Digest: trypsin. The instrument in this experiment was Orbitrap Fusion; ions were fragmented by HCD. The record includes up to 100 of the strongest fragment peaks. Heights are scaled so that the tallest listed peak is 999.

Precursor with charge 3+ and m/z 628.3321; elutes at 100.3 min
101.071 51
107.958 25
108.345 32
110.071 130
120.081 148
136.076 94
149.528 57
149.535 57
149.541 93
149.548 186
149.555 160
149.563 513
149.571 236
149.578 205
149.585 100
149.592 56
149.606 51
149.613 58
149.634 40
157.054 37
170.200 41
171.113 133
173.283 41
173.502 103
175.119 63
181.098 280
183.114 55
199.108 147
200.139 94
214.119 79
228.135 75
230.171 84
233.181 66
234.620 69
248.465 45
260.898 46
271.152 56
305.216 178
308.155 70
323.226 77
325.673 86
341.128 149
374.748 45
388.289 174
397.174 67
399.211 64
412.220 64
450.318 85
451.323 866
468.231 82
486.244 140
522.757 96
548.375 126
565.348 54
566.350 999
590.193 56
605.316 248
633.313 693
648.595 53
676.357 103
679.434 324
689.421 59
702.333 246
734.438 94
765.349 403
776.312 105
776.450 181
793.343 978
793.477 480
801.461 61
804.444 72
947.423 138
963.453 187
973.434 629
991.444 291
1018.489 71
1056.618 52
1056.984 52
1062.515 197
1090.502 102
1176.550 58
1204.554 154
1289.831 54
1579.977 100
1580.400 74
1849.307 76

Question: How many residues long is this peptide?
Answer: Residues: 13.

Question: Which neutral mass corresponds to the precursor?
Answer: A neutral mass of 1881.974 Da follows from (m/z − 1.00728) × 3.

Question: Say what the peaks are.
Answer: {"101.071": "imm(Q)", "120.081": "imm(F)", "171.113": "internal PT-CO", "181.098": "internal PT-H2O", "199.108": "internal PT", "200.139": "internal NL-CO", "214.119": "internal VN", "228.135": "internal NL", "234.620": "b4-H2O^2", "271.152": "b2", "305.216": "cleaved tag", "308.155": "b5-H2O^2", "397.174": "b6^2", "399.211": "b3", "412.220": "internal PTVN", "451.323": "y1", "468.231": "b4-H2O", "486.244": "b4", "566.350": "y2", "605.316": "a5", "633.313": "b5", "679.434": "y3", "765.349": "a6", "776.312": "b6-NH3", "776.450": "y4-NH3", "793.343": "b6", "793.477": "y4", "963.453": "a8", "973.434": "b8-H2O", "991.444": "b8", "1204.554": "b10"}

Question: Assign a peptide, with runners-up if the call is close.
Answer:
  RNQSFC(+57.02)PTVNLDK(+304.21) (99%)